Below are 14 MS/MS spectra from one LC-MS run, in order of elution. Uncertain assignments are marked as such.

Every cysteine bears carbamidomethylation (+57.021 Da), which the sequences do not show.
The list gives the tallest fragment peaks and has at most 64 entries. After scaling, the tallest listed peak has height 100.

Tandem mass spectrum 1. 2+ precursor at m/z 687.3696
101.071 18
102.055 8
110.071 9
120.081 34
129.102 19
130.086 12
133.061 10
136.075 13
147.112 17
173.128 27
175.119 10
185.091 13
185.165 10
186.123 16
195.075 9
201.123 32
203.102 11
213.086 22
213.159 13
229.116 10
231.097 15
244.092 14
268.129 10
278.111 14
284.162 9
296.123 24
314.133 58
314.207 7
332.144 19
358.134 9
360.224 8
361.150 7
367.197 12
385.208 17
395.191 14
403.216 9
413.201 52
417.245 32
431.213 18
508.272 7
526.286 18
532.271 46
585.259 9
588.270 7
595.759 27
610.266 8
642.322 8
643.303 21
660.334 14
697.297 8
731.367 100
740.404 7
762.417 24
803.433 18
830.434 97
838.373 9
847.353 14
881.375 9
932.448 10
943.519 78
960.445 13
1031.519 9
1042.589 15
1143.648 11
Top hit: ETTVLVAQN[Deamidated]GNVK
P(correct): 0.99
Alternative assignments: none
Modified residues: deamidation on N9
Molecular formula: C58H100N16O22
Calculated monoisotopic mass: 1372.7198 Da
Explained intensity: 65%
Cleavages seen: 10 of 12
Interpreted peaks:
ion	m/z
y1+	147.112
y3+	360.224
y4+	417.245
y5+	532.271
y6+	660.334
y7+	731.367
y8+	830.434
y9+	943.519
y10+	1042.589
b2+	231.097
b3+	332.144
b4+	431.213
y1-H2O+	129.102
y1-NH3+	130.086
y6-NH3+	643.303
b2-H2O+	213.086
b3-H2O+	314.133
b4-H2O+	413.201
b5-H2O+	526.286
a1+	102.055
a2+	203.102
a4+	403.216
int(TV-CO)	173.128
int(VL-CO)	185.165
int(TV)	201.123
int(VL)	213.159
int(QN[Deamidated])	244.092
int(TVL)	314.207
Q immonium	101.071

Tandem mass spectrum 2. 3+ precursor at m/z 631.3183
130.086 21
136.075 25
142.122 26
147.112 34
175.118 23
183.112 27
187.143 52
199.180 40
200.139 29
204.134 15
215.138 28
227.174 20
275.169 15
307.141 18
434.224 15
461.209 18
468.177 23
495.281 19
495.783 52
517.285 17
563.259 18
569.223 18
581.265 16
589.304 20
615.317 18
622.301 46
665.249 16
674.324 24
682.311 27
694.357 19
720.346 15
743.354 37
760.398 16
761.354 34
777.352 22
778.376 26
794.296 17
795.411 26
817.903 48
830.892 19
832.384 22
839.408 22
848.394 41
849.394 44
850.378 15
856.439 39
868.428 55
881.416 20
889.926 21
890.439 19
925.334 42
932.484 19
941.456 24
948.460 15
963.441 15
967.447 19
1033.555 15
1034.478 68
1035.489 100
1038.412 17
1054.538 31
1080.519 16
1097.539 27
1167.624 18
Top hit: unknown

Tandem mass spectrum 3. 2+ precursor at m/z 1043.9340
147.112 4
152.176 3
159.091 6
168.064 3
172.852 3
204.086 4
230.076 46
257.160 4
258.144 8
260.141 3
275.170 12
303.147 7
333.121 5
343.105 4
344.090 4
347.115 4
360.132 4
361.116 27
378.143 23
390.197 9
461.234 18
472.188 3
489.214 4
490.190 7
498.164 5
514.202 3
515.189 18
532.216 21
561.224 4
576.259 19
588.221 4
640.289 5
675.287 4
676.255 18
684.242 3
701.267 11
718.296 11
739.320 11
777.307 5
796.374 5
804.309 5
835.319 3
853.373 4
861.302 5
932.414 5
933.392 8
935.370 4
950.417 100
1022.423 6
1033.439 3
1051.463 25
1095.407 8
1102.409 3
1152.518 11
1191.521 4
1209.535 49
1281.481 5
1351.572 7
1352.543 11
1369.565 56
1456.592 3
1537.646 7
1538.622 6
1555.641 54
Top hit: unidentified

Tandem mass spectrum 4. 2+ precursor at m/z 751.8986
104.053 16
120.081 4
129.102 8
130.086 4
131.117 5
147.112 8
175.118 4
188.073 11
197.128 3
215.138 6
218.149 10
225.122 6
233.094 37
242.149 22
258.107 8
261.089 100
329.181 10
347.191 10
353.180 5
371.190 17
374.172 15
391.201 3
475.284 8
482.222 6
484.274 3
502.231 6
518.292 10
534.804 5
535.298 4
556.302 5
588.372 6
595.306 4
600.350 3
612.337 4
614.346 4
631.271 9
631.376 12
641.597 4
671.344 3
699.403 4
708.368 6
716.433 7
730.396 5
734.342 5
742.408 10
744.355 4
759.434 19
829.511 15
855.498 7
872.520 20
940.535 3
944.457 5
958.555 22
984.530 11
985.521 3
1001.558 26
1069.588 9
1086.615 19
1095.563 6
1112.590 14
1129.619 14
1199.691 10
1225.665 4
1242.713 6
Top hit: MEIQEIQLK[Carbamyl]EAK
P(correct): 0.80
Alternative assignments: MELQEIQLK[Carbamyl]EAK (0.10)
I/L variants: identical fragment masses.
Interpreted peaks, taking the likeliest candidate:
ion	m/z
y1+	147.112
y2+	218.149
y3+	347.191
y4+	518.292
y5+	631.376
y6+	759.434
y7+	872.520
y8+	1001.558
y9+	1129.619
y10+	1242.713
b2+	261.089
b3+	374.172
b4+	502.231
b5+	631.271
b6+	744.355
y1-H2O+	129.102
y1-NH3+	130.086
y3-H2O+	329.181
y5-NH3+	614.346
y6-NH3+	742.408
y7-NH3+	855.498
y8-NH3+	984.530
y9-NH3+	1112.590
y9-H2O++	556.302
y10-NH3+	1225.665
a2+	233.094
int(IQ)	242.149
int(QE)	258.107
int(EIQ-H2O)	353.180
int(EIQ)	371.190
int(IQEI)	484.274
M immonium	104.053

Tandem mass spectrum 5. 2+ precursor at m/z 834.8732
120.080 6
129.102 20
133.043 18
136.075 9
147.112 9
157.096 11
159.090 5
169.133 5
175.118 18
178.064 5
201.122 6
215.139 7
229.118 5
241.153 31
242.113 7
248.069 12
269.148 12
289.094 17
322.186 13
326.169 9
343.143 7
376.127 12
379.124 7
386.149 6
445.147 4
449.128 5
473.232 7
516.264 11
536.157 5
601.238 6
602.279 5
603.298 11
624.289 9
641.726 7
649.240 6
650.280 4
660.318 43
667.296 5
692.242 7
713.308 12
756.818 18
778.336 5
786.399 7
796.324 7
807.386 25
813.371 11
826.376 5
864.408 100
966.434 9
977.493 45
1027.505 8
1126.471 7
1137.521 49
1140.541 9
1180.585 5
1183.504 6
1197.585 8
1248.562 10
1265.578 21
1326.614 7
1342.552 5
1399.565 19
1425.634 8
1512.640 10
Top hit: [Carbamyl]-LSCQCLGFGSGHFR
P(correct): 0.85
Alternative assignments: something else (0.15)
Modified residues: carbamylation on the N-terminus
Molecular formula: C70H105N23O21S2
Calculated monoisotopic mass: 1667.7297 Da
Explained intensity: 64%
Cleavages seen: 12 of 13
Interpreted peaks:
ion	m/z
y1+	175.118
y2+	322.186
y4+	516.264
y5+	603.298
y6+	660.318
y7+	807.386
y8+	864.408
y9+	977.493
y10+	1137.521
y11+	1265.578
y12++	713.308
y13+	1512.640
y13++	756.818
b1+	157.096
b5+	692.242
y11-NH3+	1248.562
y11-H2O++	624.289
b3-H2O+	386.149
a1+	129.102
int(SC)	248.069
int(CQ)	289.094
int(SCQ)	376.127
int(CQC)	449.128
int(SCQC)	536.157
F immonium	120.080
C(cam) immonium	133.043

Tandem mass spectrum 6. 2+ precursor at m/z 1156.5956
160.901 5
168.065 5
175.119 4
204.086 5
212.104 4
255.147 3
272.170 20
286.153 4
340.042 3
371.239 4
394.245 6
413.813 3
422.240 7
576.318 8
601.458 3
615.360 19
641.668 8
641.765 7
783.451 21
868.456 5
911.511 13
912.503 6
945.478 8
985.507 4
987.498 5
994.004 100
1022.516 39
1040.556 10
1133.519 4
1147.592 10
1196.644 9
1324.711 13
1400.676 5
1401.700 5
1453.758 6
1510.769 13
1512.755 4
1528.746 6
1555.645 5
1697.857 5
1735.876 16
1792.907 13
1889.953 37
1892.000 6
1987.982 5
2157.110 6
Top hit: GPIGPPGPQGEQGVEGAPAPFVPR with an M+1 precursor
P(correct): 0.99
Alternative assignments: none
Modified residues: none
Molecular formula: C104H159N29O31
Calculated monoisotopic mass: 2310.1757 Da
Explained intensity: 82%
Cleavages seen: 17 of 23
Interpreted peaks:
ion	m/z
y1+	175.119
y2+	272.170
y3+	371.239
y5+	615.360
y7+	783.451
y9+	911.511
y10+	1040.556
y12+	1196.644
y13+	1324.711
y14+	1453.758
y15+	1510.769
y17+	1735.876
y17++	868.456
y18+	1792.907
y19+	1889.953
y19++	945.478
y20++	994.004
y21++	1022.516
y22+	2157.110
b5+	422.240
b7+	576.318
b11+	987.498
b15+	1400.676
b17+	1528.746
y2-NH3+	255.147
y20-NH3++	985.507
a5+	394.245
p-NH3++	1147.592

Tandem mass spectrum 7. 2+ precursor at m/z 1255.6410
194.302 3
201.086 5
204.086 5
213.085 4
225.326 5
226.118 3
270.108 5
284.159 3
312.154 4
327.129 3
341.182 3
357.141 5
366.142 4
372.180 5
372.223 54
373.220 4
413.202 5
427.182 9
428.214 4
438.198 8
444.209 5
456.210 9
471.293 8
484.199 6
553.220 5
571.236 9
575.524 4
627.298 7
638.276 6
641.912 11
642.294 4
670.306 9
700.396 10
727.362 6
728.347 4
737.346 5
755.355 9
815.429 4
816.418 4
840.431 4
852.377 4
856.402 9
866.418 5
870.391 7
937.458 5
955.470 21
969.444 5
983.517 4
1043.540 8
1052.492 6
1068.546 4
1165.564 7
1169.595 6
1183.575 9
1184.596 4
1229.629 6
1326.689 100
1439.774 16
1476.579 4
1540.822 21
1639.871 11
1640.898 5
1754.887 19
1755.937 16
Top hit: AEVSGPDVDVTLPSVEVDTQVPGAK with an M+1 precursor
P(correct): 0.98
Alternative assignments: none
Modified residues: none
Molecular formula: C108H177N27O41
Calculated monoisotopic mass: 2508.2595 Da
Explained intensity: 63%
Cleavages seen: 13 of 24
Interpreted peaks:
ion	m/z
y4+	372.223
y5+	471.293
y7+	700.396
y8+	815.429
y10+	1043.540
y12+	1229.629
y13+	1326.689
y14+	1439.774
y15+	1540.822
y16+	1639.871
b2+	201.086
b5+	444.209
b8+	755.355
b9+	870.391
b10+	969.444
b12+	1183.575
b7-H2O+	638.276
b8-H2O+	737.346
b9-H2O+	852.377
b11-H2O+	1052.492
b12-H2O+	1165.564
a8+	727.362
int(PD)	213.085
int(PGA)	226.118
int(GPD)	270.108
int(PSV)	284.159
int(PDV)	312.154
int(VSGP)	341.182
int(SGPD)	357.141
int(PSVE)	413.202
int(PDVD)	427.182
int(PDVDVT)	627.298

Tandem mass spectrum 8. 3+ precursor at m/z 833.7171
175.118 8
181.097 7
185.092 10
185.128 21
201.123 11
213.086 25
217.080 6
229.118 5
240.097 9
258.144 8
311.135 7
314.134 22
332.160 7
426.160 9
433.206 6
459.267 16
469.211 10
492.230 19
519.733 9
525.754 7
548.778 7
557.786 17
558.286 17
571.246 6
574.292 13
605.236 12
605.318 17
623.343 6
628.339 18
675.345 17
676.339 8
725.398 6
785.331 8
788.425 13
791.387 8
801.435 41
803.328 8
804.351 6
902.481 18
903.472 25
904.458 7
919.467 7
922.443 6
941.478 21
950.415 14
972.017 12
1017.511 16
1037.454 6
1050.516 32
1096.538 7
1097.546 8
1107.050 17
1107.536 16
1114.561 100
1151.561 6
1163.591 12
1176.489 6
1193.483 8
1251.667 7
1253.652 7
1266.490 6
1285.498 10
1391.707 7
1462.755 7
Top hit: MGFGPDPTFSSCVPDTPVISEEK with an M+2 precursor
P(correct): 0.90
Alternative assignments: none
Modified residues: only the fixed ones
Molecular formula: C109H165N25O38S2
Calculated monoisotopic mass: 2496.1189 Da
Explained intensity: 44%
Cleavages seen: 10 of 22
Interpreted peaks:
ion	m/z
y4+	492.230
y5+	605.318
y7+	801.435
y8+	902.481
y9+	1017.511
y10+	1114.561
y10++	557.786
b6+	605.236
b8+	803.328
b9+	950.415
b10+	1037.454
y2-H2O+	258.144
y10-H2O+	1096.538
y10-NH3+	1097.546
y10-H2O++	548.778
b8-H2O+	785.331
b12-H2O+	1266.490
int(DPT)	314.134
int(PTFS)	433.206
int(PDTPVI)	623.343
y10++ isotope	558.286

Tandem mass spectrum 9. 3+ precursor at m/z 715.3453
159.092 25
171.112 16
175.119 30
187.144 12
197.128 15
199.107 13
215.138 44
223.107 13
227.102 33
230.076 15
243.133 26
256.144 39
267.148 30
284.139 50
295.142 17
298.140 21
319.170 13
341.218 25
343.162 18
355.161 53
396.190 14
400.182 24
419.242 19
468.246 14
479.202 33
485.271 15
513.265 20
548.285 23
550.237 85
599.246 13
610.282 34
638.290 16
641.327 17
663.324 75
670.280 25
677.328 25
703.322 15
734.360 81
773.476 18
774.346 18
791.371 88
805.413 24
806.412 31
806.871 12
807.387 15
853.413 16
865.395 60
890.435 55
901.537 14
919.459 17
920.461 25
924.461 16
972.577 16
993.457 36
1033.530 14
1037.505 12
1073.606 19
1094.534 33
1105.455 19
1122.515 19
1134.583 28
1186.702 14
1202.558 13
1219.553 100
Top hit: GLNDLQPWPEQMAIACGSR with an M+1 precursor
P(correct): 0.99
Alternative assignments: none
Modified residues: only the fixed ones
Molecular formula: C91H143N27O29S2
Calculated monoisotopic mass: 2141.9986 Da
Explained intensity: 56%
Cleavages seen: 15 of 18
Interpreted peaks:
ion	m/z
y1+	175.119
y3+	319.170
y4+	479.202
y5+	550.237
y6+	663.324
y7+	734.360
y8+	865.395
y9+	993.457
y10+	1122.515
y11+	1219.553
y11++	610.282
y12++	703.322
b2+	171.112
b4+	400.182
b5+	513.265
b6+	641.327
b8+	924.461
y14-H2O++	806.871
b3-H2O+	267.148
a5+	485.271
int(PE-CO)	199.107
int(PE)	227.102
int(ND)	230.076
int(PW-CO)	256.144
int(PW)	284.139
int(LND)	343.162
int(PEQ)	355.161
int(PWPEQ)	638.290
W immonium	159.092

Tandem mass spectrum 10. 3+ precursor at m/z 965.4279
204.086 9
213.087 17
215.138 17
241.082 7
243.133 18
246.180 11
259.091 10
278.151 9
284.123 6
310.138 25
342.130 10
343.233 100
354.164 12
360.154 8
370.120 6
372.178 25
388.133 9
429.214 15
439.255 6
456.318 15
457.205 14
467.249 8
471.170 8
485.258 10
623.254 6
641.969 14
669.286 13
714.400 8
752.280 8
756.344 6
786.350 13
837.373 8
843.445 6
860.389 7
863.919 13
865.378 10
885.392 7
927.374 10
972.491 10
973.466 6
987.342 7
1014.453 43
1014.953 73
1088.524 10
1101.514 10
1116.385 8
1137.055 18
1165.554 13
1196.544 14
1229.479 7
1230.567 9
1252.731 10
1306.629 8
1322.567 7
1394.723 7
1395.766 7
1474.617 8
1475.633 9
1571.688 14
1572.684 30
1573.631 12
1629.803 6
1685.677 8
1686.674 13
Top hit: EIELYGCPPDFPDEEEEEEEIPVK with an M+2 precursor
P(correct): 0.99
Alternative assignments: none
Modified residues: only the fixed ones
Molecular formula: C127H186N26O49S
Calculated monoisotopic mass: 2891.2583 Da
Explained intensity: 64%
Cleavages seen: 14 of 23
Interpreted peaks:
ion	m/z
y2+	246.180
y3+	343.233
y4+	456.318
y6+	714.400
y7+	843.445
y8+	972.491
y9+	1101.514
y10+	1230.567
y12+	1474.617
y13+	1571.688
y13++	786.350
y17++	1014.453
b2+	243.133
b3+	372.178
b4+	485.258
b7+	865.378
b3-H2O+	354.164
b4-H2O+	467.249
a2+	215.138
a7+	837.373
int(PPD)	310.138
int(PDE)	342.130
int(PDF)	360.154
int(EEE)	388.133
int(EIPV)	439.255
int(PPDF)	457.205
int(PDEE)	471.170
int(PPDFPD)	669.286
y17++ isotope	1014.953
y12+ isotope	1475.633
y13+ isotope	1572.684

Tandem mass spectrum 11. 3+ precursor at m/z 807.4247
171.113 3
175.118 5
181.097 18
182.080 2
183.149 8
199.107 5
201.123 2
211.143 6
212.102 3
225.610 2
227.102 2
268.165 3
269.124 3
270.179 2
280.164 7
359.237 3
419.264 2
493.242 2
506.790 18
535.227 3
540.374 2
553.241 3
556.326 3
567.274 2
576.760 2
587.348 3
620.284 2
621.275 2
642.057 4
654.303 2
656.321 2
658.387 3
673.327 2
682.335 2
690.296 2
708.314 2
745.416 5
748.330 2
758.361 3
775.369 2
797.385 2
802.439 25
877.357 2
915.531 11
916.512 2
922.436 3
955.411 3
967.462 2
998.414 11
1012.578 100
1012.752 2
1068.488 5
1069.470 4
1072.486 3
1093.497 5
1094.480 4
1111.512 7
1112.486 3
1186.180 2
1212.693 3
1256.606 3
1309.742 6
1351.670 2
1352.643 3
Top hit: YSMK[Carbamyl]TASADLPTVPLGSAVEAIR
P(correct): 0.70
Alternative assignments: [Carbamyl]-YSMKTASADLPTVPLGSAVEAIR (0.20)
The fragments leave the site open.
Interpreted peaks, taking the likeliest candidate:
ion	m/z
y1+	175.118
y3+	359.237
y5+	587.348
y6+	658.387
y7+	745.416
y8+	802.439
y9+	915.531
y10+	1012.578
y10++	506.790
y11++	556.326
y12+	1212.693
y13+	1309.742
b4+	553.241
b9+	998.414
b10+	1111.512
b4-H2O+	535.227
b10-H2O+	1093.497
b10-NH3+	1094.480
int(LG)	171.113
int(PT-H2O)	181.097
int(LP-CO)	183.149
int(PT)	199.107
int(TV)	201.123
int(LP)	211.143
int(PLG)	268.165

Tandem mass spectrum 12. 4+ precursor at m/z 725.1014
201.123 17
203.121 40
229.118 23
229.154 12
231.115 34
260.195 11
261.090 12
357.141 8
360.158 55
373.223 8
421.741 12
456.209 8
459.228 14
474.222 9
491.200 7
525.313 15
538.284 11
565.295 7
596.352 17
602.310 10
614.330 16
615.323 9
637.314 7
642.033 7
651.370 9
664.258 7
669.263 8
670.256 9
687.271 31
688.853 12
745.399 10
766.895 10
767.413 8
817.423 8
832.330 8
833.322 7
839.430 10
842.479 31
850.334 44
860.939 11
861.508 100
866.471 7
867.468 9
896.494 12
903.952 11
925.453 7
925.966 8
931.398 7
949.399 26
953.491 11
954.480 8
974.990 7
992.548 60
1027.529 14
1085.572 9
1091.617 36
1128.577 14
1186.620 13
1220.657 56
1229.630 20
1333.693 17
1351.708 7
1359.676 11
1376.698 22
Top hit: WGDAGAEYVVESTGVFTTMEK[Carbamyl]AGAHLK
P(correct): 0.85
Alternative assignments: something else (0.15)
Modified residues: carbamylation on K21
Molecular formula: C128H193N33O42S
Calculated monoisotopic mass: 2896.3702 Da
Explained intensity: 30%
Cleavages seen: 15 of 26
Interpreted peaks:
ion	m/z
y2+	260.195
y5+	525.313
y6+	596.352
y8+	896.494
y9+	1027.529
y10+	1128.577
y11+	1229.630
y11++	615.323
y12+	1376.698
y12++	688.853
y14++	766.895
y15++	817.423
y16++	860.939
y17++	925.453
y18++	974.990
b7+	687.271
b8+	850.334
b9+	949.399
y12-NH3+	1359.676
b7-H2O+	669.263
b8-H2O+	832.330
b9-H2O+	931.398

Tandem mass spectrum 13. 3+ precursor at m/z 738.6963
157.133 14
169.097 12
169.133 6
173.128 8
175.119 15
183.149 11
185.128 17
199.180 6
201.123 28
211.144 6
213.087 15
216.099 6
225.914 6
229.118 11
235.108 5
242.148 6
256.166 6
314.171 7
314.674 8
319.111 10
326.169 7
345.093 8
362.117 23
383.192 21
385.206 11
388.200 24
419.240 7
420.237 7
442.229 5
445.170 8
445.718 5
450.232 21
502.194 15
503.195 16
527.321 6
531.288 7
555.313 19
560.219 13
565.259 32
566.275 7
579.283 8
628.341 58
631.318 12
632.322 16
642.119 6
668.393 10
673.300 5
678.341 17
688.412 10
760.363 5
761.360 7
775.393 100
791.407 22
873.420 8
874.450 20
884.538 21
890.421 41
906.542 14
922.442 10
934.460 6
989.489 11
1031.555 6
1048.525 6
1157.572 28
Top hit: DLYAN[Deamidated]IVLSGGSTMYPGIADR
P(correct): 0.85
Alternative assignments: something else (0.15)
Modified residues: deamidation on N5
Molecular formula: C97H152N24O33S
Calculated monoisotopic mass: 2213.0674 Da
Explained intensity: 17%
Cleavages seen: 6 of 20
Interpreted peaks:
ion	m/z
y1+	175.119
y5+	531.288
y6+	628.341
y6++	314.674
y7+	791.407
y8+	922.442
b2+	229.118
a2+	201.123

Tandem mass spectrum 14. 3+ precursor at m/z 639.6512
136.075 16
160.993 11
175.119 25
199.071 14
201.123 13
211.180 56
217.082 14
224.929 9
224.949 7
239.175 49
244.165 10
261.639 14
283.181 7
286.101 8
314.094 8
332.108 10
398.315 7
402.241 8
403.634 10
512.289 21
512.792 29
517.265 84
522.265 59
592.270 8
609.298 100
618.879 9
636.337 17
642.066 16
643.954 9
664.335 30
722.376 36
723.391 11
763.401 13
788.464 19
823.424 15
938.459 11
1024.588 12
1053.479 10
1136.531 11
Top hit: [Delta:H(2)C(2)]-VLYDFVTDDTISPYSR
P(correct): 0.90
Alternative assignments: none
Modified residues: an acetaldehyde adduct on the N-terminus
Calculated monoisotopic mass: 1915.9204 Da
Explained intensity: 75%
Cleavages seen: 12 of 15
Interpreted peaks:
ion	m/z
y1+	175.119
y4+	522.265
y4++	261.639
y5+	609.298
y6+	722.376
y7+	823.424
y8+	938.459
y9+	1053.479
b2+	239.175
b3+	402.241
b4+	517.265
b5+	664.335
b6+	763.401
y5-NH3+	592.270
y10-H2O+	1136.531
a2+	211.180
a5+	636.337
int(TD-H2O)	199.071
int(VT)	201.123
int(TD)	217.082
int(TDD)	332.108
Y immonium	136.075

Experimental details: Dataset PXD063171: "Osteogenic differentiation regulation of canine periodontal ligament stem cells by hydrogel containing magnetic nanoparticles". Sample species: Canis lupus lupus. Recorded for this sample: material: periodontal ligament stem cells. Digestion was done with trypsin. Mass spectrometer used: Q Exactive.